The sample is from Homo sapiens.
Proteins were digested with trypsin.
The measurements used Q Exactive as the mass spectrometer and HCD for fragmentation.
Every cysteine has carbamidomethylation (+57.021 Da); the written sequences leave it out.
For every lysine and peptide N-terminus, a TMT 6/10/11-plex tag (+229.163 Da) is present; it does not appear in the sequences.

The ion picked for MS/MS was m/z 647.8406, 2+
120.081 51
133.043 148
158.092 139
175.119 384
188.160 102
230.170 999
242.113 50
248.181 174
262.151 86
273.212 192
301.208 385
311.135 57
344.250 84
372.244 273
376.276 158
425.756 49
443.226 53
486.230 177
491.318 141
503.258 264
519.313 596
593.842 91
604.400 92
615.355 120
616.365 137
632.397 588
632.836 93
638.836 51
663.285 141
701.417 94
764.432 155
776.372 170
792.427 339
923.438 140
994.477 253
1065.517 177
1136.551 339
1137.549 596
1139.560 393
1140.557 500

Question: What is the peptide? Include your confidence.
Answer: AAFICPGSSR, very high

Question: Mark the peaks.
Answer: 175.119 is y1; 262.151 is y2; 503.258 is y5; 663.285 is y6; 776.372 is y7; 923.438 is y8; 994.477 is y9; 301.208 is b1; 372.244 is b2; 519.313 is b3; 632.397 is b4; 792.427 is b5; 158.092 is y1-NH3; 486.230 is y5-NH3; 273.212 is a1; 344.250 is a2; 491.318 is a3; 604.400 is a4; 764.432 is a5; 638.836 is p-H2O^2; 242.113 is internal PGS; 120.081 is F immonium; 133.043 is C(cam) immonium; 230.170 is tag ion

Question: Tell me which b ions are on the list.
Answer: b1, b2, b3, b4 and b5.

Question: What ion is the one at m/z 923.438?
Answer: The ion at m/z 923.438 is y8, corresponding to the last 8 residues (FICPGSSR), charge 1+.